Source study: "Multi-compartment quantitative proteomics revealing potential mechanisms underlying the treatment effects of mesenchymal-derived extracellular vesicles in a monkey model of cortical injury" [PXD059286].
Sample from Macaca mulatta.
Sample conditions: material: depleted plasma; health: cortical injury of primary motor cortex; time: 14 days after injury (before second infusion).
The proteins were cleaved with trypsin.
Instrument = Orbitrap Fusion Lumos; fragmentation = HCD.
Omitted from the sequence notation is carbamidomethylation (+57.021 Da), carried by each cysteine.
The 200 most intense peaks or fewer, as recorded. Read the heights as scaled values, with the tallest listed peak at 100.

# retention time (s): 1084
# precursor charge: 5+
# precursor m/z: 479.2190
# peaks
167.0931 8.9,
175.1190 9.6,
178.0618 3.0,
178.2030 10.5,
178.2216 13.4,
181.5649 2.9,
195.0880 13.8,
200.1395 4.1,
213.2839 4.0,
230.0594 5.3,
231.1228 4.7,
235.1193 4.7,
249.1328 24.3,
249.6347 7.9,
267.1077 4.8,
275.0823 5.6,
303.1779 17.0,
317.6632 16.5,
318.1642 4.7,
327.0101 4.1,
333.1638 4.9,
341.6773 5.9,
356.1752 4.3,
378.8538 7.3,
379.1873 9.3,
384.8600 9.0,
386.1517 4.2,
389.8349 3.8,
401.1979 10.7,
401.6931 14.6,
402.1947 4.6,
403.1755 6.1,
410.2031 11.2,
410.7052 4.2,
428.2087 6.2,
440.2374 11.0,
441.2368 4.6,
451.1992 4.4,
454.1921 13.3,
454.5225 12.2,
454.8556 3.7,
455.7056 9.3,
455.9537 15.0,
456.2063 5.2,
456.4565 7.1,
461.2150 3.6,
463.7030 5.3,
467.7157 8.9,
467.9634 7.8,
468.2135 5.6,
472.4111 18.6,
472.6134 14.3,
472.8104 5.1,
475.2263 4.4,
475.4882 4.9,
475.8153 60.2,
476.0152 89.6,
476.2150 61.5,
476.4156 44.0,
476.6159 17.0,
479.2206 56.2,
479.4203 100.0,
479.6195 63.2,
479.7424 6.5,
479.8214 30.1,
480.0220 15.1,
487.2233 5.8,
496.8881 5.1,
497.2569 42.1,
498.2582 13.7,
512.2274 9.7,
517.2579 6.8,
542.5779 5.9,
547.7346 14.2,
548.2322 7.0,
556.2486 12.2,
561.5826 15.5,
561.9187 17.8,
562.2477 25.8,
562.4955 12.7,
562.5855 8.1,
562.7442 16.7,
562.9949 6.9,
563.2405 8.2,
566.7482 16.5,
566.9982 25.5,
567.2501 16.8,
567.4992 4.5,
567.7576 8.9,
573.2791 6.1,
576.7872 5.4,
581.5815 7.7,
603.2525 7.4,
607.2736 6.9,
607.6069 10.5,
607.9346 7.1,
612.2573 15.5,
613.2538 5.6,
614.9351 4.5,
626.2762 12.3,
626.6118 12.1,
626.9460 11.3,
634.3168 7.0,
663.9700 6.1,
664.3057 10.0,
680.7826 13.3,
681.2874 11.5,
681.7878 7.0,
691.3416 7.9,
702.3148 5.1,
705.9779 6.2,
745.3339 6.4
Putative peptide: KCNLGHGHKHECDQGHGHQR
Est. probability: 99%
PTMs: only the fixed ones; Formula: C95H146N40O30S2; Mass error: +0.7 ppm; Intensity explained: 68%; From protein: Cystatin kininogen-type domain-containing protein (KNG1, G7MK69); Protein's organism: Macaca mulatta
What each peak is:
m/z 175.1190: y1+
m/z 249.1328: y4++
m/z 249.6347: y4++ isotope
m/z 303.1779: y2+
m/z 317.6632: y5++
m/z 318.1642: y5++ isotope
m/z 386.1517: b3-NH3+
m/z 401.6931: y7-NH3++
m/z 402.1947: y7-NH3++ isotope
m/z 403.1755: b3+
m/z 410.2031: y7++
m/z 410.7052: y7++ isotope
m/z 440.2374: y3+
m/z 441.2368: y3+ isotope
m/z 454.1921: y11+++
m/z 454.5225: y11+++ isotope
m/z 454.8556: y11+++ 2nd isotope
m/z 467.7157: y8++
m/z 468.2135: y8++ isotope
m/z 475.8153: parent-NH3^5
m/z 476.0152: parent-NH3^5 isotope
m/z 476.2150: parent-NH3^5 2nd isotope
m/z 476.4156: parent-NH3^5 3rd isotope
m/z 479.2206: parent^5
m/z 479.4203: parent^5 isotope
m/z 479.6195: parent^5 2nd isotope
m/z 479.8214: parent^5 3rd isotope
m/z 496.8881: y12+++
m/z 497.2569: y4+
m/z 498.2582: y4+ isotope
m/z 542.5779: y13+++
m/z 547.7346: y9++
m/z 548.2322: y9++ isotope
m/z 556.2486: b5-NH3+
m/z 561.5826: y14+++
m/z 561.9187: y14+++ isotope
m/z 562.2477: y14+++ 2nd isotope
m/z 562.5855: y14+++ 3rd isotope
m/z 573.2791: b5+
m/z 603.2525: y10-H2O++
m/z 607.2736: y15+++
m/z 607.6069: y15+++ isotope
m/z 612.2573: y10++
m/z 626.2762: y16+++
m/z 626.6118: y16+++ isotope
m/z 626.9460: y16+++ 2nd isotope
m/z 634.3168: y5+
m/z 663.9700: y17+++
m/z 664.3057: y17+++ isotope
m/z 680.7826: y11++
m/z 681.2874: y11++ isotope
m/z 681.7878: y11++ 2nd isotope
m/z 691.3416: y6+